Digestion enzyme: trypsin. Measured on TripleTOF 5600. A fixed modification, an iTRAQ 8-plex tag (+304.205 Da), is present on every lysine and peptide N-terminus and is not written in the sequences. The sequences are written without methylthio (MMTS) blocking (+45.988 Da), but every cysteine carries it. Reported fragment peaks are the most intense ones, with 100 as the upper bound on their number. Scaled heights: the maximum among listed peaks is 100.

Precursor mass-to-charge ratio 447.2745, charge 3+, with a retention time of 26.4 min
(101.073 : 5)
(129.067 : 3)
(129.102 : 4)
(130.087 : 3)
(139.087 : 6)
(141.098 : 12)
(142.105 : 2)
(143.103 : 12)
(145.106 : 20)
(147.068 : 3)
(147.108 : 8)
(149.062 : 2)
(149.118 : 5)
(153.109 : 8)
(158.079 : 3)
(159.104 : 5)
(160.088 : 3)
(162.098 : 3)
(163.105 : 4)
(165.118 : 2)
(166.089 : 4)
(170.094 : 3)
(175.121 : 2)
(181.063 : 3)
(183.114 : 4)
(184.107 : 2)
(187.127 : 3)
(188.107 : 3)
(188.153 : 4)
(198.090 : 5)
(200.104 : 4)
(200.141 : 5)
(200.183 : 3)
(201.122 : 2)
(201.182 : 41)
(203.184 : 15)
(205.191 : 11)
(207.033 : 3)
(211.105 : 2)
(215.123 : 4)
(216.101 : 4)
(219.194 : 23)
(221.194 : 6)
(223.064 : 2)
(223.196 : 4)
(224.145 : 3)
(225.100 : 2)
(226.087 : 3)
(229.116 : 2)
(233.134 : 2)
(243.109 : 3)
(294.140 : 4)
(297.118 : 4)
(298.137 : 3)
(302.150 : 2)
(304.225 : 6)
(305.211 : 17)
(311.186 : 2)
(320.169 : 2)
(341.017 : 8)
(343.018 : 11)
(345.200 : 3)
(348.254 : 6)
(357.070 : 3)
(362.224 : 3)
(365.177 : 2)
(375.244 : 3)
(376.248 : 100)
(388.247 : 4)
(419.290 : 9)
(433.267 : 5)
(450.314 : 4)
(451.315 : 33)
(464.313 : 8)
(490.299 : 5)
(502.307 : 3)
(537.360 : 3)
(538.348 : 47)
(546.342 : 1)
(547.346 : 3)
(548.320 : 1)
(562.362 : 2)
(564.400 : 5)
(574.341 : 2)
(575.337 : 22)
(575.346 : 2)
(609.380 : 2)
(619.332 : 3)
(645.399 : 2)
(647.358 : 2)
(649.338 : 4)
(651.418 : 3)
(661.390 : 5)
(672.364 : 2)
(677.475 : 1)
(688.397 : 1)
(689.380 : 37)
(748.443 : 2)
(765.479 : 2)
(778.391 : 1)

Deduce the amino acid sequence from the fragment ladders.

The 3+ precursor ion, m/z 447.2745, has neutral mass 1338.802 Da.

From the C-terminus, the y series, with water plus one proton (19.018) as its origin:
y1 451.315: +432.297 = K(+304.21)
y2 538.348: +87.033 = S
y4 765.479: +227.131 = a mass that would fit A + R, or L/I + N, or Q + V
Remaining mass between the last y ion and MH+: 574.33 = a mass that would fit N + R, after taking off the terminal +304.21

b ladder, read from the N-terminal end, beginning with a proton (1.007):
b1 376.248: +375.241 = A with the terminal +304.21
b3 575.346: +199.098 = a mass that would fit A + Q
b4 689.380: +114.034 = N
Gap from the last b ion to MH+ - H2O: 632.42 = a gap that this step does not resolve

Between the cleavages of b 689.380 and y 538.348, by the precursor mass: 113.09 = L/I

Partial sequence: A<199.098>NLSK. I and L are not distinguished.

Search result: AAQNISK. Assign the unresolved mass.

199.098 Da is AQ, whose residues add up to 199.096.
Whole peptide: calculated 1338.808 Da, measured 1338.802.

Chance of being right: 0.98
Peaks accounted for: 376.248 b1; 538.348 y2; 689.380 b4; 451.315 y1; 305.211 intact tag; 419.290 a2; 348.254 a1; 661.390 a4; 547.346 a3; 575.346 b3; 672.364 b4-NH3; 765.479 y4; 748.443 y4-NH3